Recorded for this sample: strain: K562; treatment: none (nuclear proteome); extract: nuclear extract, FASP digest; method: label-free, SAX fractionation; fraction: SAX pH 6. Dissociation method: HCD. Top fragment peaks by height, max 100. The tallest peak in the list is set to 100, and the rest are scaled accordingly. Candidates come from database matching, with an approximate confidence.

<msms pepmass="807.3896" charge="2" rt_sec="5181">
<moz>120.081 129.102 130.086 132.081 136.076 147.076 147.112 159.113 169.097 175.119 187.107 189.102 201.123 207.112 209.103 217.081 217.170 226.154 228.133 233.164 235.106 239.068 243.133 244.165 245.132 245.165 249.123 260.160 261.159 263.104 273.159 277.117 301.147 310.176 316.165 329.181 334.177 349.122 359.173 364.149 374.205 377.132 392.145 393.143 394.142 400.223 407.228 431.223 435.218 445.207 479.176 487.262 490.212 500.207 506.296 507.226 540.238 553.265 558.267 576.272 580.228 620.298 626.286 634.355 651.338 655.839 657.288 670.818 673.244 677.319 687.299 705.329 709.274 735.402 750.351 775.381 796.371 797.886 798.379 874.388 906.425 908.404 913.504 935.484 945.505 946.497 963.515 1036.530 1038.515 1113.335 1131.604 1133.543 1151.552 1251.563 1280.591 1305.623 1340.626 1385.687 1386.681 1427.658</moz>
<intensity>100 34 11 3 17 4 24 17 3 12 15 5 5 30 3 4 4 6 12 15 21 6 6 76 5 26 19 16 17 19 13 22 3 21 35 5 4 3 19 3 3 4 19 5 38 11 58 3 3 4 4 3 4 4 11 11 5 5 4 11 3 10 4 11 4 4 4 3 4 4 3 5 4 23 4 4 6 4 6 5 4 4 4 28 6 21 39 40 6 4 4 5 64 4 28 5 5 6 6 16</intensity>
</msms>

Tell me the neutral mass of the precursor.
It is 1612.765 Da, since (m/z − 1.00728) × 2 gives that value.

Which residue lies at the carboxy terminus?
K, lysine.

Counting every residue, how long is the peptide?
Residues: 14.

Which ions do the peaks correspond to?
147.112 [y1+ +K] | 244.165 [y2+ +P] | 407.228 [y3+ +Y] | 506.296 [y4+ +V] | 634.355 [y5+ +Q] | 735.402 [y6+ +T] | 935.484 [y8+ +EA] | 1036.530 [y9+ +T] | 1151.552 [y10+ +D] | 1280.591 [y11+ +E] | 1427.658 [y12+ +F] | 187.107 [b2+ +VS] | 334.177 [b3+ +F] | 129.102 [y1-H2O+] | 130.086 [y1-NH3+] | 226.154 [y2-H2O+] | 1133.543 [y10-H2O+] | 705.329 [y12-H2O++] | 169.097 [b2-H2O+] | 316.165 [b3-H2O+] | 445.207 [b4-H2O+] | 159.113 [a2+] | 798.379 [precursor-H2O++] | 207.112 [SF-CO internal] | 217.081 [DT internal] | 228.133 [QV internal] | 235.106 [SF internal] | 249.123 [FE-CO internal] | 277.117 [FE internal] | 301.147 [ATQ internal] | 329.181 [TQV internal] | 364.149 [SFE internal] | 392.145 [FED internal] | 479.176 [SFED internal] | 120.081 [immonium F] | 136.076 [immonium Y]

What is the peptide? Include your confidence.
VSFEDTEATQVYPK
Confidence: almost certain

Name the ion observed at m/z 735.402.
Ion: y6+. m/z: 735.402. Corresponds to the last 6 residues (TQVYPK), charge 1+.

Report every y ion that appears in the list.
y1, y2, y3, y4, y5, y6, y8, y9, y10, y11 and y12.

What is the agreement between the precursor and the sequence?
The calculated m/z equals 807.3883; accordingly, the error equals +1.6 ppm.

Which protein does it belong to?
BRISC and BRCA1-A complex member 2 (BABAM2, Q9NXR7), residues 205 to 218.